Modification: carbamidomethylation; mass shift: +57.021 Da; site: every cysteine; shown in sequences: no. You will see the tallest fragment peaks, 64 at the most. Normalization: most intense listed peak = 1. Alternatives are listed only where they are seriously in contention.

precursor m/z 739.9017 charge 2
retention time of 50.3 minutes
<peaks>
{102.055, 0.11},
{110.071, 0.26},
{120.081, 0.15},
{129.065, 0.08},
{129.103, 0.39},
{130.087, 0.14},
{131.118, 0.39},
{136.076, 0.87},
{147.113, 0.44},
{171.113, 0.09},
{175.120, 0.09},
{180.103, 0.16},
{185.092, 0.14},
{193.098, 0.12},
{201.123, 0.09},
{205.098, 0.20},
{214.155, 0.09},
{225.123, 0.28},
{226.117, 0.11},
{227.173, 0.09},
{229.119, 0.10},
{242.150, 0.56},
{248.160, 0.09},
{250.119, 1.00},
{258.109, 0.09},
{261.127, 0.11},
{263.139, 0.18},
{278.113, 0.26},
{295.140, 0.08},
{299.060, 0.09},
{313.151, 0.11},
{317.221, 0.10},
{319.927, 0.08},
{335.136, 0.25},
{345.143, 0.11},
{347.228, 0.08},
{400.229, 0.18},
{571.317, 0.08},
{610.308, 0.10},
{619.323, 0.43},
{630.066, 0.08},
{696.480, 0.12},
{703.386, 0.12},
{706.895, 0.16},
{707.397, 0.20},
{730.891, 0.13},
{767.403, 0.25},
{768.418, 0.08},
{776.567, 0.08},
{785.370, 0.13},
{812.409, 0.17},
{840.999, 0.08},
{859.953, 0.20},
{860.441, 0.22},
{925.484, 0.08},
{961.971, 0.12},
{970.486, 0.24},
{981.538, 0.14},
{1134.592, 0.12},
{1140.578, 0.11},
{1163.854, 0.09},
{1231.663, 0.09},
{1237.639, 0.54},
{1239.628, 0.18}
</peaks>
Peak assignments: 147.113 -> y1, 248.160 -> y2, 812.409 -> y7, 925.484 -> y8, 1140.578 -> y10, 1237.639 -> y11, 619.323 -> y11 2+, 242.150 -> b2, 129.103 -> y1-H2O, 130.087 -> y1-NH3, 610.308 -> y11-H2O 2+, 225.123 -> b2-NH3, 214.155 -> a2, 730.891 -> precursor-H2O 2+, 295.140 -> internal QPS-H2O, 313.151 -> internal QPS, 136.076 -> immonium Y
Candidate: LQPSQLSSNLYTK [firm, 99%]
PTMs: none; Elemental formula: C65H107N17O22; Monoisotopic mass: 1477.7777 Da; Cleavages seen: 6 of 12; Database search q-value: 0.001; Source protein: Sacsin (Sacs, Q9JLC8); Location: 277-289; Taxon: Mus musculus; Measured neutral mass: 1477.789 Da

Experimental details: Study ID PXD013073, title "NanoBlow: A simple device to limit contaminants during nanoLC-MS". This sample is of Mus musculus origin. Recorded for this sample: material: brain tryptic digest; dose: 100 ng peptide injected. Proteins were cut into peptides with trypsin. Mass spectrometer Q Exactive, fragmentation HCD.